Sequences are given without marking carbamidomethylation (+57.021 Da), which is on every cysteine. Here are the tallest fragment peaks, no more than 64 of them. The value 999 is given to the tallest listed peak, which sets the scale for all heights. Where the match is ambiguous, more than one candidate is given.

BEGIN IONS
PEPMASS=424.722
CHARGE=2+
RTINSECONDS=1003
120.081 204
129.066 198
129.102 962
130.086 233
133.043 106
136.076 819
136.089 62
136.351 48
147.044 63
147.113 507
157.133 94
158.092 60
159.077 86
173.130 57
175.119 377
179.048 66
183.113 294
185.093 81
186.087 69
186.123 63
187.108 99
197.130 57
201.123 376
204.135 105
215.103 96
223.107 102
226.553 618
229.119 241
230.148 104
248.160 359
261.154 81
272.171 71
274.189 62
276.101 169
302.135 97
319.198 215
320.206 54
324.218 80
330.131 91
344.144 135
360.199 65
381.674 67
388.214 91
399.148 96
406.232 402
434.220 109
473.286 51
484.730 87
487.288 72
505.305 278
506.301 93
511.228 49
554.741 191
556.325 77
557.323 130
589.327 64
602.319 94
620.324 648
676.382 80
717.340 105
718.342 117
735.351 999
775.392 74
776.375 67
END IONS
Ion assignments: 147.113: y(1), 248.160: y(2), 319.198: y(3), 406.232: y(4), 620.324: y(6), 735.351: y(7), 229.119: b(2), 344.144: b(3), 129.102: y(1)-H2O, 130.086: y(1)-NH3, 230.148: y(2)-H2O, 388.214: y(4)-H2O, 487.288: y(5)-H2O, 602.319: y(6)-H2O, 717.340: y(7)-H2O, 201.123: a(2), 159.077: int(SA), 187.108: int(VS), 215.103: int(DV), 302.135: int(DVS), 330.131: int(DDV)
Peptide: LDDVSATK (0.99)
Modified residues: none | Elemental formula: C35H61N9O15 | Theoretical neutral mass: 847.4287 Da | Intensity explained: 51% | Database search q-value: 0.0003 | Source protein: Probable glycine dehydrogenase (decarboxylating) subunit 2 (gcvPB, H9UCE6) | Species: Fervidobacterium pennivorans | Neutral mass: 847.429 Da | Residues the ladder does not order: none

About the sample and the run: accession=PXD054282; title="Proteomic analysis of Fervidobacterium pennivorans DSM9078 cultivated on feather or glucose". The sample was prepared from Fervidobacterium pennivorans DSM 9078. Sample conditions: strain: DSM 9078; genome: CP003260. Digestion was done with trypsin. Mass spectrometer: Orbitrap Exploris 480.